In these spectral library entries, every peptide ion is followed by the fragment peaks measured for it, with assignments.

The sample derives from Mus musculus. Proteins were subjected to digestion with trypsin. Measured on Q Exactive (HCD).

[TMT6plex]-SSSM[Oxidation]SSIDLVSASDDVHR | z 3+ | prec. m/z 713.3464
110.072	3416 (Imm-H)
153.066	851
155.118	929
157.061	1277
158.093	1570 (y1-17)
173.129	1962 (internal SI-28)
175.119	8696 (y1)
185.165	908
201.124	3511 (internal SI)
229.118	2959 (internal ID)
230.170	6152 (whole tag)
237.135	1038 (internal VH)
252.146	1218
273.213	1414
278.650	1901
301.207	1696
310.649	6509
312.178	1677 (y2)
316.150	1495 (internal SID)
317.203	836 (b1)
319.655	1438
335.150	1981
337.147	994
354.165	2781
363.170	838
383.684	1159
388.676	3904
397.681	3679
403.183	1114 (internal SSID)
404.234	1752 (b2)
411.246	5254 (y3)
431.221	1067
464.192	1022
466.193	1442
473.256	4539 (b3-18)
491.267	4519 (b3)
502.731	856
516.299	917
517.302	1022
526.274	4124 (y4)
546.307	930
560.276	1089
569.281	10000
574.305	2323 (b4-64)
629.382	1022
630.385	1332
638.302	6177 (b4)
641.298	976 (y5)
661.335	1399 (b5-64)
707.323	1591 (b5-18)
725.334	2773 (b5)
728.332	3350 (y6)
730.358	1239
748.368	1324 (b6-64)
794.355	3601 (b6-18)
799.369	2354 (y7)
812.366	3591 (b6)
886.402	8940 (y8)
960.550	989
976.479	3855 (b8-64)
985.471	2107 (y9)
1040.477	4360 (b8)
1267.607	1370
1269.611	1313
Certainty: 99%

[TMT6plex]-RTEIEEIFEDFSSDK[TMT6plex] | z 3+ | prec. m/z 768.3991
102.056	867 (Imm-E)
103.055	890
120.081	8101 (Imm-F)
188.160	308
207.113	346 (internal FS-28)
227.066	306 (internal ED-18)
230.171	5225 (whole tag)
233.165	407
235.108	1064 (internal FS)
245.077	344 (internal ED)
248.181	355
249.124	850 (internal FE-28)
259.092	330 (internal EE)
277.118	1000 (internal FE)
294.687	776
308.685	2305 (b3(2+))
344.250	451
345.197	466
351.229	350
365.225	377 (b4(2+))
376.276	9712 (y1)
386.273	382 (b1)
392.146	1078 (internal FED)
415.750	1359
429.748	3394 (b5(2+))
480.272	3623
485.264	360 (b6-18(2+))
489.361	319
491.303	2003 (y2)
493.770	355
494.270	10000 (b6(2+))
536.814	1373
550.318	283
550.812	3967 (b7(2+))
578.336	3442 (y3)
599.336	1113 (b3-17)
610.348	657
616.362	666 (b3)
624.346	1418 (b8(2+))
647.356	300 (y4-18)
665.367	4839 (y4)
688.866	1262 (b9(2+))
712.420	676 (b4-17)
729.444	323 (b4)
737.375	331 (b10-18(2+))
746.380	3025 (b10(2+))
812.436	2303 (y5)
821.420	285
830.495	426 (a5)
841.464	639 (b5-17)
858.489	1573 (b5)
927.463	1477 (y6)
959.536	1024 (a6)
970.507	1116 (b6-17)
987.532	4238 (b6)
1038.488	312 (y7-18)
1056.506	701 (y7)
1072.623	638 (a7)
1083.596	290 (b7-17)
1100.616	998 (b7)
1203.577	429 (y8)
1219.692	322
1491.754	374 (b10)
1492.753	477 (b10 13C)
Certainty: 99%

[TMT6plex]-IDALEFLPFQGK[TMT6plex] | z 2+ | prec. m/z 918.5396
101.071	228 (Imm-Q)
102.055	201 (Imm-E)
110.072	908
120.081	2280 (Imm-F)
136.076	627
141.103	194
173.150	201
175.119	1443
175.157	232
176.160	268
183.150	292
186.153	304
188.160	861
217.134	319
230.171	10000 (whole tag)
235.108	276
243.134	330 (internal LE)
258.109	280
258.129	204
288.203	1489
297.146	290
315.154	353
315.260	2225 (a1)
328.739	189
333.692	265
343.255	2267 (b1)
345.198	304
370.730	247
373.187	216 (internal PFQ)
376.276	3474 (y1)
386.190	221
390.714	807
433.298	3374 (y2)
457.299	267
458.282	7334 (b2)
489.361	251
501.324	566 (a3)
504.770	316
529.319	4368 (b3)
539.250	200
544.329	1350 (y3-17)
561.357	1638 (y3)
614.408	835 (a4)
642.404	2181 (b4)
651.362	214
690.402	779
708.424	262 (y4)
740.450	1154
743.450	248 (a5)
758.462	557
771.446	3755 (b5)
787.462	193
805.478	5352 (y5)
806.411	255
857.532	619
890.519	603
909.529	192 (precursor-18(2+))
1031.597	1283 (b7)
1065.629	327 (y7)
1204.647	206
1322.785	211
1433.760	224
1494.834	234
1652.599	199
Certainty: 99%